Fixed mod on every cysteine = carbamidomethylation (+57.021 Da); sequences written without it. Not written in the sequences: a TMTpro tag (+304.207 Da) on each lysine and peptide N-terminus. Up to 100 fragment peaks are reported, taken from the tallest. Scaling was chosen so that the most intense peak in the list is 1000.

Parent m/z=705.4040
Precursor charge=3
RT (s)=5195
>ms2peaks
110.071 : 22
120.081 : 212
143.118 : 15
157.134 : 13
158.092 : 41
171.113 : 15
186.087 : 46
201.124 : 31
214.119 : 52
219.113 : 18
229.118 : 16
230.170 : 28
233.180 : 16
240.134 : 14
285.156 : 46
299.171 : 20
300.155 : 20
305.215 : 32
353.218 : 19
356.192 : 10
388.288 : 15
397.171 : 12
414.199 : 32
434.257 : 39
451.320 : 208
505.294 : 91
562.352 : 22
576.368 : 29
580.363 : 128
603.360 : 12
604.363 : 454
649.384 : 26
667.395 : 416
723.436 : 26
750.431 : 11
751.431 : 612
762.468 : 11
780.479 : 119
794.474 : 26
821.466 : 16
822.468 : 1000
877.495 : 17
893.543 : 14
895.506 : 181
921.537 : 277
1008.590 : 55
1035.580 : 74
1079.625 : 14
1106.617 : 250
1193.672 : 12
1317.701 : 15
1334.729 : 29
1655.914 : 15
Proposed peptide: EAVFAVNALDISEK (99%)
Chemical formula: C83[13C]14H158N18[15N]4O29 | Mass error: -0.7 ppm | Order taken from the database: none
Annotated peaks:
120.081,immonium F
143.118,int. AV-CO
158.092,int. NA-CO
171.113,int. AV
186.087,int. NA
201.124,int. IS
214.119,int. VN
219.113,int. FA
229.118,int. LD
285.156,int. AVN
299.171,int. NAL
300.155,int. ALD
305.215,cleaved tag
356.192,int. AVNA
414.199,int. NALD
434.257,b1
451.320,y1
505.294,b2
562.352,y2-H2O
576.368,a3
580.363,y2
604.363,b3
649.384,y3-H2O
667.395,y3
723.436,a4
751.431,b4
762.468,y4-H2O
780.479,y4
794.474,a5
822.468,b5
877.495,y5-H2O
893.543,a6
895.506,y5
921.537,b6
1008.590,y6
1035.580,b7
1079.625,y7
1106.617,b8
1193.672,y8
1317.701,b10-NH3
1334.729,b10

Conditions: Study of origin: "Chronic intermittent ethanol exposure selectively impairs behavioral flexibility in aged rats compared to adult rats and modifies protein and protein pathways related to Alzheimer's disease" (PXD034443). The sample was obtained from Rattus norvegicus. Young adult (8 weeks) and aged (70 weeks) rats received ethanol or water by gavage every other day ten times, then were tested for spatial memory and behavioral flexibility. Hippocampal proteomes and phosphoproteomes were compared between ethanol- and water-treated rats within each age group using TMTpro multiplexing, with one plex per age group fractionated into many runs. Cleaved with trypsin. MS used: Q Exactive HF.